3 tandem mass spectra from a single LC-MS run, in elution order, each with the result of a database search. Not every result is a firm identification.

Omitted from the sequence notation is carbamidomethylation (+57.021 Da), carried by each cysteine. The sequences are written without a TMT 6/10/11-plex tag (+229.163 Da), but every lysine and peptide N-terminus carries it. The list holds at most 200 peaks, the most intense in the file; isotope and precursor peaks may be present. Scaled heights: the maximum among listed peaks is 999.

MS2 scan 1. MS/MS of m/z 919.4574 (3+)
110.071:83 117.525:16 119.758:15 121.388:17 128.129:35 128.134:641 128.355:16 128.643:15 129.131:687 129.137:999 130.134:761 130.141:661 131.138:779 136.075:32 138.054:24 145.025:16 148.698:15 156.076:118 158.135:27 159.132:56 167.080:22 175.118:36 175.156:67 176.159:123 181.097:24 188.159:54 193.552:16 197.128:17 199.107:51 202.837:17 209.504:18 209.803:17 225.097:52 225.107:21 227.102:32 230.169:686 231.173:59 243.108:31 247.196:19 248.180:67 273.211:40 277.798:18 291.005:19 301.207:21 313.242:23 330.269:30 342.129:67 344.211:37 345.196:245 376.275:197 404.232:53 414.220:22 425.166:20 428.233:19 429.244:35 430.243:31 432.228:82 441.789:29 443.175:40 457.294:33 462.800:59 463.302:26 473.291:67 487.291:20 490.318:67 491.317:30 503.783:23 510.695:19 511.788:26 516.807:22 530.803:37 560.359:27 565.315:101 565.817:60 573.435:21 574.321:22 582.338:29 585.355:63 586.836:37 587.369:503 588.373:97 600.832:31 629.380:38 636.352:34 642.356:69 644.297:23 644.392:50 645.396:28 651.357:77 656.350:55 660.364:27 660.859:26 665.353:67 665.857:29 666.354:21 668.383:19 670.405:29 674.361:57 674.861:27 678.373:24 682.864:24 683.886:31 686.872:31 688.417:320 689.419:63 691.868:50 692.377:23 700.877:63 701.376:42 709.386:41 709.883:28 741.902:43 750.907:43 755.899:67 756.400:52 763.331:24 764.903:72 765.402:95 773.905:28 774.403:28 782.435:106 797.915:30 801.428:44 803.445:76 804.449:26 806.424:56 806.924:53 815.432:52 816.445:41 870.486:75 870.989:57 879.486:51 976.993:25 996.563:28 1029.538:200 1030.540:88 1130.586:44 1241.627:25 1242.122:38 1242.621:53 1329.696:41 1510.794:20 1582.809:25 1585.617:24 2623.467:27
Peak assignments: 376.275 -> y1 +K | 490.318 -> y2 +N | 587.369 -> y3 +P | 688.417 -> y4 +T | 803.445 -> y5 +D | 1029.538 -> y7 +PE | 1130.586 -> y8 +T | 345.196 -> b1 +D | 432.228 -> b2 +S | 487.291 -> b5²⁺ +PSK | 530.803 -> b6²⁺ +S | 473.291 -> y2-NH3 | 670.405 -> y4-H2O | 1241.627 -> y9-NH3 | 414.220 -> b2-H2O | 565.315 -> b7-H3PO4²⁺ | 600.832 -> b8-H3PO4²⁺ | 700.877 -> b10-H3PO4²⁺ | 764.903 -> b11-H3PO4²⁺ | 815.432 -> b12-H3PO4²⁺ | 404.232 -> a2 | 342.129 -> internal-PED | 443.175 -> internal-TPED | 629.380 -> internal-SPSK | 230.169 -> cleaved tag | 128.129 -> tag reporter | 128.134 -> tag reporter | 129.131 -> tag reporter | 129.137 -> tag reporter | 130.134 -> tag reporter | 130.141 -> tag reporter | 131.138 -> tag reporter | 231.173 -> cleaved tag isotope | 491.317 -> y2 isotope | 565.817 -> b7-H3PO4²⁺ isotope | 588.373 -> y3 isotope | 689.419 -> y4 isotope | 701.376 -> b10-H3PO4²⁺ isotope | 765.402 -> b11-H3PO4²⁺ isotope | 804.449 -> y5 isotope | 1030.540 -> y7 isotope
Shortlist:
1. DSPSKSS(+79.97)AEAQTPEDTPNK	fairly confident, 90%
2. DSPSKS(+79.97)SAEAQTPEDTPNK	doubtful, 5%
The doubt is over which residue is modified.
Mods: phosphorylation on S7
Intensity explained: 68%
Protein: Trans-Golgi network integral membrane protein 2 (TGOLN2, O43493)
Position in protein: 65-83
Stretches of unproven order: P3-K5, S7-Q11, P13-E14

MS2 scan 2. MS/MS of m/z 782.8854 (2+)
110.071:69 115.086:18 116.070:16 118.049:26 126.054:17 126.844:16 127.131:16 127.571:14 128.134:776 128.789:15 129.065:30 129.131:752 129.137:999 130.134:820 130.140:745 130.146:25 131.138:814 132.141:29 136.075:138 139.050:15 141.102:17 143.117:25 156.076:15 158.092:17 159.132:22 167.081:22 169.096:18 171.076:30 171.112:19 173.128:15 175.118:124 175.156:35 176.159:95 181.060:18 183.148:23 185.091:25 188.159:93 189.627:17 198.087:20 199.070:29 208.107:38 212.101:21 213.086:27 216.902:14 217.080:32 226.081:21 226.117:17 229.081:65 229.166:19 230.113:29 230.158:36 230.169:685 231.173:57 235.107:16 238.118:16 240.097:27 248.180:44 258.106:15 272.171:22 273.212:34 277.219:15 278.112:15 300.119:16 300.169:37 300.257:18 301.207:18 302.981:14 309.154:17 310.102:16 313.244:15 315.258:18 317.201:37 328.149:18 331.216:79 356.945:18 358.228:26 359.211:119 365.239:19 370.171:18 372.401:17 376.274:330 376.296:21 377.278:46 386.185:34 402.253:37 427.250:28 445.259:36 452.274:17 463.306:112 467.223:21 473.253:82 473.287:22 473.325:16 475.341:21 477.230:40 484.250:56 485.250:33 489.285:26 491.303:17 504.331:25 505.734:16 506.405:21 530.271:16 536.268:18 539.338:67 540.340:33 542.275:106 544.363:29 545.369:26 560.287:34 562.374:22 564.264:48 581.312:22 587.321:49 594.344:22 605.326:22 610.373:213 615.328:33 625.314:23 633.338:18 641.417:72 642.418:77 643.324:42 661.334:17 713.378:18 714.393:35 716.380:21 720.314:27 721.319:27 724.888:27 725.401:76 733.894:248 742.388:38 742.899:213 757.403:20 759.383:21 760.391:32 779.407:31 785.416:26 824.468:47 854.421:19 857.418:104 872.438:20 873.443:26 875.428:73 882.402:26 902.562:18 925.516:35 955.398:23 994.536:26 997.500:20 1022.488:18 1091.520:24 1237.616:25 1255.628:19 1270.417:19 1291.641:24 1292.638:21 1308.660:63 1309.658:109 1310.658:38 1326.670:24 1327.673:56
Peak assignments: 376.274 -> y1 +K | 463.306 -> y2 +S | 610.373 -> y3 +F | 725.401 -> y4 +D | 824.468 -> y5 +V | 925.516 -> y6 +T | 359.211 -> b1 +E | 473.253 -> b2 +N | 955.398 -> b6 | 994.536 -> y7-H3PO4 | 542.275 -> b3-H3PO4 | 643.324 -> b4-H3PO4 | 742.388 -> b5-H3PO4 | 857.418 -> b6-H3PO4 | 1091.520 -> b8-H3PO4 | 331.216 -> a1 | 445.259 -> a2 | 733.894 -> precursor-H3PO4²⁺ | 230.169 -> cleaved tag | 127.131 -> tag reporter | 128.134 -> tag reporter | 129.131 -> tag reporter | 129.137 -> tag reporter | 130.134 -> tag reporter | 130.140 -> tag reporter | 130.146 -> tag reporter | 131.138 -> tag reporter | 132.141 -> tag reporter isotope | 231.173 -> cleaved tag isotope | 377.278 -> y1 isotope
Shortlist:
1. ENS(+79.97)TVDFSK	leaning, 65%
2. ENST(+79.97)VDFSK	doubtful, 35%
The doubt is over which residue is modified.

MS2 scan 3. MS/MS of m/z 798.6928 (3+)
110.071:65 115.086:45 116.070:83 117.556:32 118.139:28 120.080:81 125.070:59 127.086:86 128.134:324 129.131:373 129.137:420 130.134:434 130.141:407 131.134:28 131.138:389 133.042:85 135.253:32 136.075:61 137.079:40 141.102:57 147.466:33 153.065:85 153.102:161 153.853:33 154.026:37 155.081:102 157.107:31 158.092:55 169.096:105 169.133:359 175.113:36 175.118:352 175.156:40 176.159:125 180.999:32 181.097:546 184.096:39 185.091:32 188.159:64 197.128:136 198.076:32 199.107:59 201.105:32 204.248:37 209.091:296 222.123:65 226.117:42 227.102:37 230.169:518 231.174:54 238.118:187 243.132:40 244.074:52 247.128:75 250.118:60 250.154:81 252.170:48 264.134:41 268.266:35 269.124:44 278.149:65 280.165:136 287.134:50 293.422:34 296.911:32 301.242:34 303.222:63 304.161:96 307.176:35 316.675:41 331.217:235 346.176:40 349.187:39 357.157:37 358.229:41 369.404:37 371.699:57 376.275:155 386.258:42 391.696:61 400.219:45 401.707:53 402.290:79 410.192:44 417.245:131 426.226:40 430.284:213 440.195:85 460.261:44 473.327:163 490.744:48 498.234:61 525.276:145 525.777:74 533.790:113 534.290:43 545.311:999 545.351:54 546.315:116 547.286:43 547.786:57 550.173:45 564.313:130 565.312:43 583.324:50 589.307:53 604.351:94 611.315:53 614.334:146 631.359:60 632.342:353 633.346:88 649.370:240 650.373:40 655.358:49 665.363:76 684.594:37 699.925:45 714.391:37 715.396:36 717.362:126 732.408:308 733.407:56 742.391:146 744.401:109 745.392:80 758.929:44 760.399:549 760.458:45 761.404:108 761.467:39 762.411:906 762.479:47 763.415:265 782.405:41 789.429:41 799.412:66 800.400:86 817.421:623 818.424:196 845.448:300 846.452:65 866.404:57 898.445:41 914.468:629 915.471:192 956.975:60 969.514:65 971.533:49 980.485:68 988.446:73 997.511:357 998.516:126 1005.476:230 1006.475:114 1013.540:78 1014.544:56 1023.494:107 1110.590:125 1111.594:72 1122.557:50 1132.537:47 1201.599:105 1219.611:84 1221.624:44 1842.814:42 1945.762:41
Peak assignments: 175.118 -> y1 +R | 304.161 -> y2 +E | 417.245 -> y3 +L | 564.313 -> y4 +F | 665.363 -> y5 +T | 762.411 -> y6 +P | 331.217 -> b1 +T | 430.284 -> b2 +V | 545.311 -> b3 +D | 632.342 -> b4 +S | 760.399 -> b5 +Q | 817.421 -> b6 +G | 914.468 -> b7 +P | 157.107 -> y1-H2O | 158.092 -> y1-NH3 | 287.134 -> y2-NH3 | 400.219 -> y3-NH3 | 547.286 -> y4-NH3 | 744.401 -> y6-H2O | 745.392 -> y6-NH3 | 845.448 -> y7-H3PO4 | 1005.476 -> y8-H3PO4 | 1201.599 -> y10-H3PO4 | 614.334 -> b4-H2O | 742.391 -> b5-H2O | 800.400 -> b6-NH3 | 997.511 -> b8-H3PO4 | 303.222 -> a1 | 402.290 -> a2 | 604.351 -> a4 | 732.408 -> a5 | 789.429 -> a6 | 127.086 -> internal-GP-CO | 155.081 -> internal-GP | 169.133 -> internal-PV-CO | 181.097 -> internal-PT-H2O | 197.128 -> internal-PV | 199.107 -> internal-PT | 243.132 -> internal-LE | 346.176 -> internal-PTF | 357.157 -> internal-PVC | 120.080 -> immonium F | 133.042 -> immonium C(cam) | 230.169 -> cleaved tag | 128.134 -> tag reporter | 129.131 -> tag reporter | 129.137 -> tag reporter | 130.134 -> tag reporter | 130.141 -> tag reporter | 131.134 -> tag reporter | 131.138 -> tag reporter | 231.174 -> cleaved tag isotope | 546.315 -> b3 isotope | 565.312 -> y4 isotope | 633.346 -> b4 isotope | 733.407 -> a5 isotope | 761.404 -> b5 isotope | 763.415 -> y6 isotope | 818.424 -> b6 isotope | 846.452 -> y7-H3PO4 isotope | 915.471 -> b7 isotope | 998.516 -> b8-H3PO4 isotope | 1006.475 -> y8-H3PO4 isotope
Shortlist:
1. TVDSQGPT(+79.97)PVCT(+79.97)PTFLER	confident, 99%
Mods: phosphorylation on T8 and phosphorylation on T12
Intensity explained: 67%
Protein: MKI67 FHA domain-interacting nucleolar phosphoprotein (NIFK, Q9BYG3)
Position in protein: 227-244
Stretches of unproven order: T8-T12

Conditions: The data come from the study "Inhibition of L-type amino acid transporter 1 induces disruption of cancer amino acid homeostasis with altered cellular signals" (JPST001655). Material from Homo sapiens was analysed. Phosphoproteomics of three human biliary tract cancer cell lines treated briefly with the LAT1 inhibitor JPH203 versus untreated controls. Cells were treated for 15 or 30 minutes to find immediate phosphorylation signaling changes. Sample details: material: biliary tract cancer cells; strain: KKU-055; time: 30 min; extract: Fe(III)-IMAC phosphopeptide enrichment. Digestion protease: trypsin. Acquisition instrument: Q Exactive.